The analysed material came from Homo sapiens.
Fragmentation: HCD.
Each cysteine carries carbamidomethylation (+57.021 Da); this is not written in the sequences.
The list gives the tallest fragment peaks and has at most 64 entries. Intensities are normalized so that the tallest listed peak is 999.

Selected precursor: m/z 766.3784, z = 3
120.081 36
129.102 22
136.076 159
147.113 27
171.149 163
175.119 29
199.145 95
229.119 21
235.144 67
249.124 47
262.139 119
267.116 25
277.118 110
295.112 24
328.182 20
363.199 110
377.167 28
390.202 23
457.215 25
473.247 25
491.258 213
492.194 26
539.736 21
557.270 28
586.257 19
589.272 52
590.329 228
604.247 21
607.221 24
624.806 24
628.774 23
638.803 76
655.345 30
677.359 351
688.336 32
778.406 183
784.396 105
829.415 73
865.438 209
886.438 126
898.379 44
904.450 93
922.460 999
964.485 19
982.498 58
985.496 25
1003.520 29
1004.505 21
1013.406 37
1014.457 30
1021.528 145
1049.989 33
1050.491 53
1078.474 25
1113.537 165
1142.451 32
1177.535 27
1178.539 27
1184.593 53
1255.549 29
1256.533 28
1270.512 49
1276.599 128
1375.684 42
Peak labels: 175.119: y1 +R; 363.199: y3 +TS; 491.258: y4 +Q; 590.329: y5 +V; 677.359: y6 +S; 778.406: y7 +T; 865.438: y8 +S; 922.460: y9 +G; 1021.528: y10 +V; 1184.593: y11 +Y; 1049.989: y19^2; 199.145: b2 +VV; 784.396: b7; 982.498: b9 +PT; 1113.537: b10 +M; 557.270: b10^2; 1276.599: b11 +Y; 638.803: b11^2; 688.336: b12^2 +V; 473.247: y4-H2O; 904.450: y9-H2O; 1003.520: y10-H2O; 1004.505: y10-NH3; 964.485: b9-H2O; 171.149: a2; 229.119: int. VE; 267.116: int. MY-CO; 295.112: int. MY; 457.215: int. EGNR; 136.076: immonium Y; 1050.491: y19^2+i
Possible peptides:
1. VVEGNREPTMYVGSTSVQTSR (very strong, 99%)
PTMs: none; Calculated monoisotopic mass: 2296.1118 Da; Mass error: +0.7 ppm; From protein: Complement C1s subcomponent (C1S, P09871); Taxon: Homo sapiens; Measured neutral mass: 2296.113 Da; Order not fixed by the main ion series: E3-E7, P8-T9, T19-S20